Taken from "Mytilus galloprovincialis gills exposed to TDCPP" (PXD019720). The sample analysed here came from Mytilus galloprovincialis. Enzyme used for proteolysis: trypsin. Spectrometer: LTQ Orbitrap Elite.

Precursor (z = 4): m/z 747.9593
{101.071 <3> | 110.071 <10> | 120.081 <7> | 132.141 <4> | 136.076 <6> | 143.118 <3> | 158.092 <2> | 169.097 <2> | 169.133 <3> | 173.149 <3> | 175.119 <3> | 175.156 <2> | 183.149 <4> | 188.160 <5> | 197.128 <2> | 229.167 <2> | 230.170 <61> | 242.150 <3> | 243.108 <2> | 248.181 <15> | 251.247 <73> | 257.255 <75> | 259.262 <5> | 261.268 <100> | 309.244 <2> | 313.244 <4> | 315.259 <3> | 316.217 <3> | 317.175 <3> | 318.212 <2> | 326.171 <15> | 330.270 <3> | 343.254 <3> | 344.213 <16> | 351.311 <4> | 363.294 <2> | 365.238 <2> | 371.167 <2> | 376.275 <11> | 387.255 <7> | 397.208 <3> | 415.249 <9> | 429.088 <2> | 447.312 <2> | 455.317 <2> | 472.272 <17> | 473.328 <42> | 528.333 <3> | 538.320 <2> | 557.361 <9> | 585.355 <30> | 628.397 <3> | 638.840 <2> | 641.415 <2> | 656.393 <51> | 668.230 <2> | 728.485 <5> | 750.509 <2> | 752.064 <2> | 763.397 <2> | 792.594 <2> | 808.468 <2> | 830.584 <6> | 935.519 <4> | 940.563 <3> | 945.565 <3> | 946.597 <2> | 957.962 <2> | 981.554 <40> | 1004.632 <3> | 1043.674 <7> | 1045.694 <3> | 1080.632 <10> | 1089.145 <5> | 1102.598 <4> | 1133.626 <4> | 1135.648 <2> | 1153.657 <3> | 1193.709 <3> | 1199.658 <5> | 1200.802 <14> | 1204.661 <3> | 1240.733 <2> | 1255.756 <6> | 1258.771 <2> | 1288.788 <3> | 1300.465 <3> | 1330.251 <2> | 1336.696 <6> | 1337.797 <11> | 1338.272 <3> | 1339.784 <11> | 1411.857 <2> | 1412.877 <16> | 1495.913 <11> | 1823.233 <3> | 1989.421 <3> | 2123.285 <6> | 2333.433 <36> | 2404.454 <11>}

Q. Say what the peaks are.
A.
  376.275 y1+
  473.328 y2+
  830.584 y3+
  1200.802 y7+
  1412.877 y9+
  1004.632 y14++
  2123.285 y15+
  2333.433 y17+
  2404.454 y18+
  344.213 b1+
  415.249 b2+
  472.272 b3+
  585.355 b4+
  656.393 b5+
  981.554 b8+
  1080.632 b9+
  1193.709 b10+
  455.317 y2-H2O+
  946.597 y13-NH3++
  316.217 a1+
  387.255 a2+
  557.361 a4+
  628.397 a5+
  242.150 AGI internal
  326.171 PLD internal
  397.208 APLD internal
  538.320 PLDVL internal
  101.071 imm Q
  230.170 cleaved tag

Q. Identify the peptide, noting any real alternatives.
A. (+229.16)-NAGIAPLDVLVQRPDGSLIK(+229.16)PK(+229.16) (prob. 0.99)

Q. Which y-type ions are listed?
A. y1, y2, y3, y7, y9, y14, y15, y17 and y18.